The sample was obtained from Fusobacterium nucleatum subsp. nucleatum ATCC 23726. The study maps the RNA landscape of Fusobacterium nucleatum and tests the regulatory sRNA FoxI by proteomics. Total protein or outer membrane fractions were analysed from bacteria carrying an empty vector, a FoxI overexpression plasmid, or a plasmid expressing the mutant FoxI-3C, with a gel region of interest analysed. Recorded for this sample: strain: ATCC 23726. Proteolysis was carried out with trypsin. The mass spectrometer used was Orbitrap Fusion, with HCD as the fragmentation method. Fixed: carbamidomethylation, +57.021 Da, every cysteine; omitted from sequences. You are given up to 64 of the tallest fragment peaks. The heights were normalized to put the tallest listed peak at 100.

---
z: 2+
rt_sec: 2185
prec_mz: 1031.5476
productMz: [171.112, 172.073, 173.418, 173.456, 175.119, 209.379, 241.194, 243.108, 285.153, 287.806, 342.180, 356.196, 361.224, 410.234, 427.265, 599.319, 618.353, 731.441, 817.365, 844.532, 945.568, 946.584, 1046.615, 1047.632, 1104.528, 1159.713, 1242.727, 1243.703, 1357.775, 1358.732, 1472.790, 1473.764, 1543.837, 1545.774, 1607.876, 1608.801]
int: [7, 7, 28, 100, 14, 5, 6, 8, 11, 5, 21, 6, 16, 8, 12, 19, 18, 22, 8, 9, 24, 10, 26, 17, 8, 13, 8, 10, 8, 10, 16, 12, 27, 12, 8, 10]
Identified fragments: 175.119 (y1+ +R) | 361.224 (y3+ +SV) | 618.353 (y6+ +SAV) | 731.441 (y7+ +I) | 844.532 (y8+ +I) | 945.568 (y9+ +T) | 1046.615 (y10+ +T) | 1159.713 (y11+ +L) | 171.112 (b2+ +VA) | 285.153 (b3+ +N) | 342.180 (b4+ +G) | 1357.775 (y13-CH4SO+) | 1472.790 (y14-CH4SO+) | 1543.837 (y15-CH4SO+) | 243.108 (internal ANG)
Best candidate: VANGIADDM(+15.99)LTTIISAVSVR
Confidence: probable
Next best: VANGIADDM(+15.99)LTTILSAVSVR, unlikely
The sequence fits with Ile and with Leu.
Calculated monoisotopic mass: 2061.0776 Da
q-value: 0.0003
Protein's organism: Fusobacterium nucleatum